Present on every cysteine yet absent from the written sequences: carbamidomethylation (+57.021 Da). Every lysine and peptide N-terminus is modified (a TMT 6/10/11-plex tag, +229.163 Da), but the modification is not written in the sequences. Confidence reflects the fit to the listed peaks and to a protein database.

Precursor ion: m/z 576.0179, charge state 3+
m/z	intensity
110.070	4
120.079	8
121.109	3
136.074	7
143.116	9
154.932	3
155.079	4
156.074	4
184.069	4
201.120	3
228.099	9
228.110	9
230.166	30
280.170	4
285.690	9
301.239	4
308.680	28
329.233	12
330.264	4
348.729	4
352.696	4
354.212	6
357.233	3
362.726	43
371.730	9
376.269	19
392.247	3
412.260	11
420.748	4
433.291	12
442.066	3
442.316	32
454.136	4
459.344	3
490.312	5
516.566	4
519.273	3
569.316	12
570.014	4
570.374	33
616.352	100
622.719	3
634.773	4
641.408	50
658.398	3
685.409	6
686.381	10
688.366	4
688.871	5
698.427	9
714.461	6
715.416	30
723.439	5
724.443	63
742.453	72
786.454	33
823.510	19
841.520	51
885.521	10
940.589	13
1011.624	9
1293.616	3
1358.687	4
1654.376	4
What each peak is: 376.27: y1; 433.29: y2; 490.31: y3; 280.17: y4(2+); 616.35: y5; 308.68: y5(2+); 715.42: y6; 786.45: y7; 885.52: y8; 329.23: b1; 442.32: b2; 570.37: b3; 641.41: b4; 742.45: b5; 841.52: b6; 940.59: b7; 1011.62: b8; 724.44: b5-H2O; 823.51: b6-H2O; 301.24: a1; 714.46: a5; 570.01: precursor-H2O(3+); 184.07: int. GS(-18.01)G; 201.12: int. TV; 230.17: whole tag
Match: VLQATVVAVGS(-18.01)GGK, 90%
Mods: dehydration on S11; Calculated mass: 1725.0554 Da; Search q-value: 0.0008

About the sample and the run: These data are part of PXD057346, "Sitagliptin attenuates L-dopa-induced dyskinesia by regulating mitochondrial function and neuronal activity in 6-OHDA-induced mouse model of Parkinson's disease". The sample derives from Mus musculus. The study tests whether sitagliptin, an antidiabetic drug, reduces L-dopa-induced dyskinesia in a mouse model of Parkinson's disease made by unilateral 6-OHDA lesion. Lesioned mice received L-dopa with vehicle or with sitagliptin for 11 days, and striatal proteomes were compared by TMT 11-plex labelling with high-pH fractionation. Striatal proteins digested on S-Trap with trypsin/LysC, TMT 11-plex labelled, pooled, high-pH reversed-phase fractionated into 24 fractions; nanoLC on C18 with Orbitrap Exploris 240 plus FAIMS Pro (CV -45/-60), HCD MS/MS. The sample: run type: fraction series; material: striatum; mixed conditions: vehicle + L-dopa and sitagliptin + L-dopa; fraction: fraction 03. The digestion used trypsin. The measurements used Orbitrap Exploris 240 as the mass spectrometer and HCD for fragmentation.